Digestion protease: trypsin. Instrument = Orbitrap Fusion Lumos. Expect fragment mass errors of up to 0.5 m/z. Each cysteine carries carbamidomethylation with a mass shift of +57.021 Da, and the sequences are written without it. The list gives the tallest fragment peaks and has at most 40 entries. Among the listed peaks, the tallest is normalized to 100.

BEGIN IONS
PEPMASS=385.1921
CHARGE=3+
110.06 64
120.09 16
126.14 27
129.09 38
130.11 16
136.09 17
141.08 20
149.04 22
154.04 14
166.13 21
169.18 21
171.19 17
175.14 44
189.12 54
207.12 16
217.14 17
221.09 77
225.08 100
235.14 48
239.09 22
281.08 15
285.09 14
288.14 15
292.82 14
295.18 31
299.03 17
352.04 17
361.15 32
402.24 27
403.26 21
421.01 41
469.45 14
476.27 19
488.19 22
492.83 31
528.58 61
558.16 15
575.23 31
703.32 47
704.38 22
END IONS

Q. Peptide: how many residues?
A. A total of 10 residues.

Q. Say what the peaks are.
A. imm(H) = 110.06 | a2 = 189.12 | y6 = 703.32 | y1 = 175.14 | y7++ = 421.01 | y3 = 361.15 | y5 = 575.23 | y6 M+1 = 704.38 | y4 = 476.27 | y6++ = 352.04 | b2 or b4-H2O++ = 217.14 | b5-H2O++ or y7+++ = 281.08 | y5++ = 288.14 | y8++ = 469.45

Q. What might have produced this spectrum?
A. SEPHQVDVSR
Reliability: 99%
Lower-ranked matches: none in contention

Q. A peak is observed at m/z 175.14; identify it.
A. The signal at m/z 175.14 corresponds to y1, namely the last residue (R), charge 1+.

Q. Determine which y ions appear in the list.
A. y1, y3, y4, y5, y6, y7 and y8.